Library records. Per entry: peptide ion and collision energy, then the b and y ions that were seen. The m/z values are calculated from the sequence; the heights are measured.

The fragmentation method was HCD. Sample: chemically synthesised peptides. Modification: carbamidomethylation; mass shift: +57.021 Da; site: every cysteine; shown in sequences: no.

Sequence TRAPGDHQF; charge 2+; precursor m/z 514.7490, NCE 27
(258.156, 30) [b2];
(294.145, 130) [y2];
(329.193, 30) [b3];
(368.180, 190) [b7 2+];
(431.204, 70) [y3];
(432.210, 999) [b8 2+];
(483.267, 10) [b5];
(598.294, 230) [b6];
(700.305, 40) [y6];
(735.353, 450) [b7];
(771.342, 30) [y7]

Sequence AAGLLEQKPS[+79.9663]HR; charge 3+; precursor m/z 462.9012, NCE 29
(143.081, 999) [b2];
(175.119, 410) [y1];
(200.103, 559) [b3];
(312.178, 320) [y2];
(313.187, 200) [b4];
(481.216, 200) [y7 2+];
(537.758, 769) [y8 2+];
(538.263, 340) [b10 2+];
(576.229, 310) [y4];
(594.300, 190) [y9 2+];
(622.811, 659) [y10 2+];
(658.330, 170) [y11 2+];
(683.372, 80) [b7];
(704.324, 130) [y5];
(832.383, 80) [y6];
(961.425, 110) [y7]

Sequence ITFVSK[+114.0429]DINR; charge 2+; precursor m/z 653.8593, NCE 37
(175.119, 160) [y1];
(215.139, 150) [b2];
(289.162, 80) [y2];
(380.209, 20) [y5 2+];
(402.246, 270) [y3];
(423.725, 50) [y6 2+];
(473.259, 20) [y7 2+];
(517.273, 180) [y4];
(759.411, 170) [y5];
(846.443, 999) [y6];
(945.511, 559) [y7];
(1092.580, 440) [y8];
(1193.627, 160) [y9]

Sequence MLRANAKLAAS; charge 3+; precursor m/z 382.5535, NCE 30
(106.050, 999) [y1];
(177.087, 250) [y2];
(201.120, 70) [b3 2+];
(245.132, 40) [b2];
(248.124, 40) [y3];
(361.208, 30) [y4];
(393.226, 80) [b7 2+];
(401.233, 80) [b3];
(449.768, 140) [b8 2+];
(451.264, 170) [y9 2+];
(472.270, 140) [b4];
(485.287, 280) [b9 2+];
(489.303, 70) [y5];
(507.806, 579) [y10 2+];
(520.805, 30) [b10 2+];
(560.340, 20) [y6];
(586.313, 140) [b5];
(657.350, 270) [b6];
(674.383, 789) [y7];
(785.445, 170) [b7];
(898.529, 10) [b8]

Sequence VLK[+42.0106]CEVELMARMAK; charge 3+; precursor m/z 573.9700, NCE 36
(147.113, 529) [y1];
(213.160, 320) [b2];
(218.150, 90) [y2];
(354.188, 60) [y6 2+];
(383.265, 250) [b3];
(505.292, 70) [y4];
(576.329, 500) [y5];
(589.307, 70) [y10 2+];
(669.322, 420) [y11 2+];
(672.339, 110) [b5];
(707.369, 879) [y6];
(754.375, 589) [y12 2+];
(810.917, 70) [y13 2+];
(820.453, 829) [y7];
(949.496, 999) [y8];
(1048.564, 659) [y9];
(1177.607, 470) [y10];
(1337.637, 440) [y11]

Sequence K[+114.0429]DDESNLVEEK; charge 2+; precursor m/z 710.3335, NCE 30
(147.113, 350) [y1];
(276.155, 480) [y2];
(358.172, 290) [b2];
(405.198, 999) [y3];
(473.199, 100) [b3];
(504.266, 509) [y4];
(508.238, 30) [b8 2+];
(602.242, 160) [b4];
(617.350, 150) [y5];
(689.274, 100) [b5];
(731.393, 160) [y6];
(803.317, 150) [b6];
(818.425, 390) [y7];
(916.401, 390) [b7];
(947.468, 230) [y8];
(1015.469, 320) [b8];
(1062.495, 659) [y9];
(1144.512, 150) [b9];
(1177.522, 490) [y10];
(1273.554, 90) [b10]

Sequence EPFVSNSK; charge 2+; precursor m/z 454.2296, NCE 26
(147.113, 30) [y1];
(234.145, 80) [y2];
(341.182, 100) [y6 2+];
(348.188, 70) [y3];
(389.708, 80) [y7 2+];
(435.220, 999) [y4];
(534.288, 310) [y5];
(681.357, 350) [y6]

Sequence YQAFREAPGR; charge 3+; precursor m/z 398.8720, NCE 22
(292.129, 90) [b2];
(329.193, 50) [y3];
(400.230, 10) [y4];
(416.725, 70) [y7 2+];
(452.243, 999) [y8 2+];
(516.273, 370) [y9 2+]

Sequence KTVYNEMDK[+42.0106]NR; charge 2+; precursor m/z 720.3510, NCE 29
(175.119, 150) [y1];
(230.150, 190) [b2];
(289.162, 80) [y2];
(329.218, 160) [b3];
(459.267, 420) [y3];
(492.282, 80) [b4];
(556.245, 30) [y8 2+];
(574.294, 200) [y4];
(606.325, 20) [b5];
(656.304, 20) [y10 2+];
(705.335, 360) [y5];
(834.377, 340) [y6];
(948.420, 719) [y7];
(981.435, 90) [b8];
(1111.484, 999) [y8];
(1210.552, 639) [y9];
(1311.600, 589) [y10]

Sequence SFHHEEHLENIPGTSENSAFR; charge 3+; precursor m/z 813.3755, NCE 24
(175.119, 20) [y1];
(372.167, 40) [b3];
(452.688, 40) [b7 2+];
(509.226, 70) [b4];
(533.252, 500) [y10 2+];
(573.752, 110) [b9 2+];
(589.794, 10) [y11 2+];
(594.299, 20) [y5];
(630.773, 829) [b10 2+];
(638.268, 10) [b5];
(687.315, 869) [b11 2+];
(723.342, 20) [y6];
(735.842, 50) [b12 2+];
(767.311, 20) [b6];
(810.374, 60) [y7];
(814.876, 10) [b14 2+];
(904.370, 30) [b7];
(911.422, 20) [y8];
(965.451, 10) [y17 2+];
(968.443, 70) [y9];
(1017.454, 20) [b8];
(1033.980, 40) [y18 2+];
(1065.496, 999) [y10];
(1146.496, 20) [b9];
(1178.580, 20) [y11];
(1260.539, 50) [b10];
(1292.623, 30) [y12];
(1373.623, 140) [b11];
(1421.666, 20) [y13]

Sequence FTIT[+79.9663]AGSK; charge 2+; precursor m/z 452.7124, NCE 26
(147.113, 100) [y1];
(234.145, 70) [y2];
(249.123, 919) [b2];
(291.166, 200) [y3];
(328.654, 110) [y6 2+];
(362.207, 410) [b3];
(379.178, 130) [y7 2+];
(543.221, 280) [b4];
(656.302, 749) [y6];
(757.349, 999) [y7]

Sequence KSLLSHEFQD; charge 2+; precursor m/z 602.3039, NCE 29
(134.045, 60) [y1];
(216.134, 110) [b2];
(262.103, 460) [y2];
(329.218, 80) [b3];
(333.700, 70) [b6 2+];
(398.222, 330) [b7 2+];
(409.172, 160) [y3];
(442.302, 200) [b4];
(471.756, 410) [b8 2+];
(529.334, 70) [b5];
(535.785, 999) [b9 2+];
(538.214, 40) [y4];
(666.393, 260) [b6];
(675.273, 230) [y5];
(762.305, 420) [y6];
(795.436, 480) [b7];
(875.389, 210) [y7];
(942.504, 749) [b8];
(988.473, 230) [y8];
(1070.563, 30) [b9];
(1075.505, 480) [y9]

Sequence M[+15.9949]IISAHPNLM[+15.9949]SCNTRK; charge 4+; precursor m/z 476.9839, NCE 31
(147.113, 100) [y1];
(259.656, 20) [y4 2+];
(261.127, 170) [b2];
(303.214, 50) [y2];
(339.671, 60) [y5 2+];
(374.211, 90) [b3];
(383.187, 110) [y6 2+];
(404.262, 130) [y3];
(412.866, 400) [y10 3+];
(440.721, 80) [b8 2+];
(458.552, 150) [y11 3+];
(461.243, 460) [b4];
(482.231, 70) [y12 3+];
(497.263, 20) [b9 2+];
(511.242, 390) [y13 3+];
(513.247, 110) [y8 2+];
(518.305, 340) [y4];
(532.280, 60) [b5];
(548.936, 300) [y14 3+];
(570.268, 170) [y9 2+];
(570.781, 90) [b10 2+];
(618.795, 999) [y10 2+];
(678.335, 220) [y5];
(687.324, 110) [y11 2+];
(722.843, 80) [y12 2+];
(765.367, 350) [y6];
(766.359, 490) [y13 2+];
(822.901, 60) [y14 2+];
(912.403, 30) [y7];
(1025.487, 20) [y8];
(1236.582, 100) [y10]

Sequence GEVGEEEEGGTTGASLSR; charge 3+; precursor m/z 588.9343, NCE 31
(175.119, 60) [y1];
(187.071, 999) [b2];
(262.151, 120) [y2];
(286.140, 190) [b3];
(343.161, 30) [b4];
(375.235, 70) [y3];
(462.267, 210) [y4];
(472.204, 50) [b5];
(533.304, 110) [y5];
(590.326, 440) [y6];
(691.373, 40) [y7];
(730.289, 20) [b7];
(906.464, 50) [y10];
(1035.506, 20) [y11];
(1164.549, 20) [y12]